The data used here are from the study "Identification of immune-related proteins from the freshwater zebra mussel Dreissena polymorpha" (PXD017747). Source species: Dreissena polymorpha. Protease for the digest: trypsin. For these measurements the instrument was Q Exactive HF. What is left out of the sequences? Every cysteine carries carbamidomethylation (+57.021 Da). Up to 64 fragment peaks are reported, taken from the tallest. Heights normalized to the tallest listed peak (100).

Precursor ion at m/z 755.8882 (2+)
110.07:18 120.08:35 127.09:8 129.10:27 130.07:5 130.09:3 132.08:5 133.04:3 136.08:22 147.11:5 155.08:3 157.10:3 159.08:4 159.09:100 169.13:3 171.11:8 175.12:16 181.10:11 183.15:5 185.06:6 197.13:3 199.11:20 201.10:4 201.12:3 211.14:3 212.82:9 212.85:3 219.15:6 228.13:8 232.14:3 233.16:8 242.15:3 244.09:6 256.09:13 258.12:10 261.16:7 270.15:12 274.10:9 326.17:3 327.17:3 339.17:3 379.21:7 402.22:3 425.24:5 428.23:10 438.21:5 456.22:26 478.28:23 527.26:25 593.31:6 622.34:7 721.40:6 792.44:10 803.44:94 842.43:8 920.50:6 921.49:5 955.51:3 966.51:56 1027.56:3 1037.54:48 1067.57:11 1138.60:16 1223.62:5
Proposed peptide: DSAVAFQAVAAFSAR
P(correct): 0.99
Chemical formula: C67H103N19O21
Calculated mass: 1509.7576 Da
Mass error: +2.8 ppm
Share of listed intensity explained: 17%
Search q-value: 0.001
Source protein: NTR domain-containing protein (DPMN_172131, A0A9D4E2J1)
Neutral mass: 1509.762 Da
Residues whose order the peaks leave open: D1-A3, A10-A14
Explained peaks:
110.07 18 ?
120.08 35 imm(F)
127.09 8 ?
129.10 27 ?
130.07 5 ?
130.09 3 ?
132.08 5 ?
133.04 3 ?
136.08 22 ?
147.11 5 ?
155.08 3 ?
157.10 3 ?
159.08 4 ?
159.09 100 ?
169.13 3 ?
171.11 8 ?
175.12 16 y1
181.10 11 ?
183.15 5 ?
185.06 6 b2-H2O
197.13 3 ?
199.11 20 ?
201.10 4 ?
201.12 3 ?
211.14 3 ?
212.82 9 ?
212.85 3 ?
219.15 6 ?
228.13 8 ?
232.14 3 ?
233.16 8 ?
242.15 3 ?
244.09 6 ?
256.09 13 b3-H2O
258.12 10 ?
261.16 7 ?
270.15 12 ?
274.10 9 b3
326.17 3 ?
327.17 3 ?
339.17 3 ?
379.21 7 ?
402.22 3 ?
425.24 5 ?
428.23 10 ?
438.21 5 ?
456.22 26 ?
478.28 23 ?
527.26 25 ?
593.31 6 ?
622.34 7 y6
721.40 6 y7
792.44 10 y8
803.44 94 ?
842.43 8 ?
920.50 6 y9
921.49 5 ?
955.51 3 ?
966.51 56 ?
1027.56 3 ?
1037.54 48 ?
1067.57 11 y10
1138.60 16 y11
1223.62 5 ?